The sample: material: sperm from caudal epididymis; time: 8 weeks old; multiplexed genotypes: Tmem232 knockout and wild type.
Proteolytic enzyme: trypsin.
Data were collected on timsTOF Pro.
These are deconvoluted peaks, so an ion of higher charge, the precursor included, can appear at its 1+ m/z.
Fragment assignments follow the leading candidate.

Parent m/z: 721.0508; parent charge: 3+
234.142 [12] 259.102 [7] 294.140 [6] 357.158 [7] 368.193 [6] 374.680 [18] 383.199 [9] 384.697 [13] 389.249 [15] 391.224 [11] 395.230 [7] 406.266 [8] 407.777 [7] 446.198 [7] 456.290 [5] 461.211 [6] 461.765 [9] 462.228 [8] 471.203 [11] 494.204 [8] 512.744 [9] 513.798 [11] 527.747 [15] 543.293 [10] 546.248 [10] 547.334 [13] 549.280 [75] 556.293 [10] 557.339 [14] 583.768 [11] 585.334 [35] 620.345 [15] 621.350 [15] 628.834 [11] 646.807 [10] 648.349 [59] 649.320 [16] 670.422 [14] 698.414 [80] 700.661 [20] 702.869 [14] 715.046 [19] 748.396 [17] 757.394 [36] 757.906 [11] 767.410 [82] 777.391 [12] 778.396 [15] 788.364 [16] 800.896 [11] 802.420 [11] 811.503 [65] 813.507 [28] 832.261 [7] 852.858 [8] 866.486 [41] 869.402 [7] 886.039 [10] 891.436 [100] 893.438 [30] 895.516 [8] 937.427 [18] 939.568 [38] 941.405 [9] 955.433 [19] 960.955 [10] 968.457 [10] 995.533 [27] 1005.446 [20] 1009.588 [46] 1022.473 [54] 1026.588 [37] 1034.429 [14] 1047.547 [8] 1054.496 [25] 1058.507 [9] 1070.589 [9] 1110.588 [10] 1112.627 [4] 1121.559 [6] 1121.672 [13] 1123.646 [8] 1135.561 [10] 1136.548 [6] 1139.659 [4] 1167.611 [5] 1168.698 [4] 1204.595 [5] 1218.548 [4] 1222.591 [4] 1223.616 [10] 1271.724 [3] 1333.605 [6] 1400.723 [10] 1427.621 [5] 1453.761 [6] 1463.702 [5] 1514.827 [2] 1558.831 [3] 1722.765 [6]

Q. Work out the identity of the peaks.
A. 389.25 -> y3 +TLR | 549.28 -> y4 +C(+57.02) | 648.35 -> y5 +V | 777.39 -> y6 +E | 891.44 -> y7 +N | 1022.47 -> y8 +M | 1135.56 -> y9 +L | 1222.59 -> y10 +S | 585.33 -> b5 | 698.41 -> b6 +L | 811.50 -> b7 +L | 939.57 -> b8 +Q | 1026.59 -> b9 +S | 513.80 -> b9 2+ | 1139.66 -> b10 +L | 757.39 -> b13 2+ +MNE | 1005.45 -> y8-NH3 | 1204.60 -> y10-H2O | 1333.61 -> y11-NH3 | 368.19 -> b3-NH3 | 461.77 -> b8-NH3 2+ | 1121.67 -> b10-H2O | 748.40 -> b13-H2O 2+ | 557.34 -> a5 | 670.42 -> a6 | 715.05 -> parent-H2O 3+

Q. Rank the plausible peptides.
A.
1) IRDTVLLQSLMNEVC(+57.02)TLR, probability 99%

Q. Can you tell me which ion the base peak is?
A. The peak at m/z 891.436 comes from y7, that is, the last 7 residues (NEVCTLR), charge 1+.

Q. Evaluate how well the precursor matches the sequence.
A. The theoretical m/z is 721.0538, which gives an error of -4.1 ppm.

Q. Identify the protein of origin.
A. Bestrophin-1 (Best1, O88870), residues 201 to 218.

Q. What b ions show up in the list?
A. b5, b6, b7, b8, b9, b10 and b13.